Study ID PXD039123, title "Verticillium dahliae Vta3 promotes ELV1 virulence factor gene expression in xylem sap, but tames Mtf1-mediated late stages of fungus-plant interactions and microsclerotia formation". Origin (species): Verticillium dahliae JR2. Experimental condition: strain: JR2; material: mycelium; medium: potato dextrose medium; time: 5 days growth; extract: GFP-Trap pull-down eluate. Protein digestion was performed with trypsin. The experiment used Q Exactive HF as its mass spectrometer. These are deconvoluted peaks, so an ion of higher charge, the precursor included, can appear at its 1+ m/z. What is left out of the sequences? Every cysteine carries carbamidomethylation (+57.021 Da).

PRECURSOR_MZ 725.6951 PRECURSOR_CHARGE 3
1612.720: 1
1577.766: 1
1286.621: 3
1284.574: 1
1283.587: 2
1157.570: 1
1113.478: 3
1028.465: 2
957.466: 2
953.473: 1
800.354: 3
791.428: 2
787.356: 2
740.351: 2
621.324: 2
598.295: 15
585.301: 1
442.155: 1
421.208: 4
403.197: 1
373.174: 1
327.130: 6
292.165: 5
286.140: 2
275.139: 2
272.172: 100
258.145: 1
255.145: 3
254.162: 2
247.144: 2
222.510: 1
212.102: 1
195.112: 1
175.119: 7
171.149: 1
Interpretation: YKESLGLGGGGKDLSDPNDPR
Confidence: good, 90%
Error: +1.4 ppm; Intensity explained: 84%; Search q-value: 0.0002; Measured neutral mass: 2174.063 Da; Order not shown by the fragments: Y1-K2, S4-L5, G6-L7, G8-K12, D13-L14, S15-D16, P17-D19
Ions assigned:
1612.720: 1 "unassigned"
1577.766: 1 "unassigned"
1286.621: 3 "unassigned"
1284.574: 1 "unassigned"
1283.587: 2 "unassigned"
1157.570: 1 "unassigned"
1113.478: 3 "unassigned"
1028.465: 2 "y9"
957.466: 2 "unassigned"
953.473: 1 "unassigned"
800.354: 3 "y7"
791.428: 2 "b7"
787.356: 2 "unassigned"
740.351: 2 "unassigned"
621.324: 2 "b5"
598.295: 15 "y5"
585.301: 1 "unassigned"
442.155: 1 "DPND internal"
421.208: 4 "b3"
403.197: 1 "b3-H2O"
373.174: 1 "unassigned"
327.130: 6 "DPN internal"
292.165: 5 "b2"
286.140: 2 "unassigned"
275.139: 2 "b2-NH3"
272.172: 100 "y2"
258.145: 1 "KE internal"
255.145: 3 "y2-NH3"
254.162: 2 "y2-H2O"
247.144: 2 "unassigned"
222.510: 1 "unassigned"
212.102: 1 "PN internal"
195.112: 1 "unassigned"
175.119: 7 "y1"
171.149: 1 "unassigned"